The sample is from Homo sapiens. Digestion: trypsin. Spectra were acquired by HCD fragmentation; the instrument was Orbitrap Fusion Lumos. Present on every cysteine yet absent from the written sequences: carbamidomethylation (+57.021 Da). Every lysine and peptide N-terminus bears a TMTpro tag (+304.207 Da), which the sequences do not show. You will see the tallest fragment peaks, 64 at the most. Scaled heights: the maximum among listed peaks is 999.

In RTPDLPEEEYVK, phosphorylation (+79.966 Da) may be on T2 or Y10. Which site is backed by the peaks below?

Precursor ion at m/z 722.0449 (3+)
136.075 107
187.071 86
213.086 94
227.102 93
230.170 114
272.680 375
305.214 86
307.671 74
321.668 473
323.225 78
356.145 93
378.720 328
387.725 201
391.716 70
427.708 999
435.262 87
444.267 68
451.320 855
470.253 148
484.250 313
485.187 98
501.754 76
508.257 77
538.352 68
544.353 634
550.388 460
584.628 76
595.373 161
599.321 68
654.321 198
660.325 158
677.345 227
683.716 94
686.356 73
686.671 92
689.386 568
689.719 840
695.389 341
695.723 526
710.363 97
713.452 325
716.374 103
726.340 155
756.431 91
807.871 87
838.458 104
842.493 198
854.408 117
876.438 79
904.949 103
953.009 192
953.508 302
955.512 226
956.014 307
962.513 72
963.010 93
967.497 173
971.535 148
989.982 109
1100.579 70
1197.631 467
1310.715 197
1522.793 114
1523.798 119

site: T2 | peptide: RT[Phospho]PDLPEEEYVK. Judged by b2++ at 321.668, b4++ at 427.708 and y7 at 1197.631, the fit is to T2 and not to Y10.

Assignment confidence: 0.99
Peaks accounted for: [(136.08, "imm(Y)"), (213.09, "internal-PD"), (227.10, "internal-PE"), (272.68, "b2-H3PO4++"), (305.21, "tag ion"), (321.67, "b2++"), (356.15, "internal-PEE"), (378.72, "b4-H3PO4++"), (427.71, "b4++"), (435.26, "b5-H3PO4++"), (451.32, "y1"), (484.25, "b5++"), (485.19, "internal-PEEE"), (544.35, "b2-H3PO4"), (550.39, "y2"), (599.32, "y7++"), (677.35, "b9-H3PO4++"), (689.39, "p-H3PO4+++"), (689.72, "p-H3PO4+++ 13C"), (713.45, "y3"), (716.37, "p-NH3+++"), (726.34, "b9++"), (756.43, "b4-H3PO4"), (807.87, "b10++"), (842.49, "y4"), (854.41, "b4"), (967.50, "b5"), (971.54, "y5"), (1100.58, "y6"), (1197.63, "y7"), (1310.72, "y8"), (1522.79, "y10"), (1523.80, "y10 13C")]